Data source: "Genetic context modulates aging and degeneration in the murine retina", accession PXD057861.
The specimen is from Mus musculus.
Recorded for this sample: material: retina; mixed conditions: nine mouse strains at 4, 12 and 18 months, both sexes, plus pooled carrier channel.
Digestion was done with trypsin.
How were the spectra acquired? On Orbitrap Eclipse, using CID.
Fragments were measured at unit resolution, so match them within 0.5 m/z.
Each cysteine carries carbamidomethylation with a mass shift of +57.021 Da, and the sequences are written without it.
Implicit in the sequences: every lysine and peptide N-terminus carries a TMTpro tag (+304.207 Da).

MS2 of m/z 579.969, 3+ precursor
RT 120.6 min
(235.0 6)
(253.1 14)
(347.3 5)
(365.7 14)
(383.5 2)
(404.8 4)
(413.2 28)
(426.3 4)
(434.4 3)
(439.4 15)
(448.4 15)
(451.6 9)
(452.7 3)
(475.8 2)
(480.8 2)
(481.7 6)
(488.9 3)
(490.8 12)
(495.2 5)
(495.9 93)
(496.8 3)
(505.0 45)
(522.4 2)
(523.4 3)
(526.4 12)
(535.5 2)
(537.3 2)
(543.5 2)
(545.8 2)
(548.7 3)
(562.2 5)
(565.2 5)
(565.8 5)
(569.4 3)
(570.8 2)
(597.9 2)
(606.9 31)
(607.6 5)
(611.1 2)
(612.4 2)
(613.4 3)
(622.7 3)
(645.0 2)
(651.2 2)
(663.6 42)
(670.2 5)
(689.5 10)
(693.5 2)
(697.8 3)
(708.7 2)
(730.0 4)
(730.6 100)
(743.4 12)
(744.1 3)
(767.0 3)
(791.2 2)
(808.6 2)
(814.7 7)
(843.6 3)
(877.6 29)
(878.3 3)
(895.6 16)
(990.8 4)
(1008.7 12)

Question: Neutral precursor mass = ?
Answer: (m/z − 1.00728) × 3 = 1736.885 Da.

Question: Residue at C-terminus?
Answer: H, that is, histidine.

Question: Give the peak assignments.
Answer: y2 (253.1), y3 (413.2), y4 (526.4), y6 (730.6), y6++ (365.7), y7 (843.6), y9++ (523.4), b3 (693.5), b4 (808.6), b5 (895.6), b5++ (448.4), b6 (1008.7), b6++ (505.0), b8++ (606.9), b9++ (663.6), b10++ (743.4), b5-H2O (877.6), b6-H2O++ (495.9)

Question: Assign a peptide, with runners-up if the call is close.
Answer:
- FIQDSIFGLCPH [secure, 99%]

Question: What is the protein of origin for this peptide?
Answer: Protein disulfide-isomerase A3 (Pdia3, P27773), residues 235 to 246.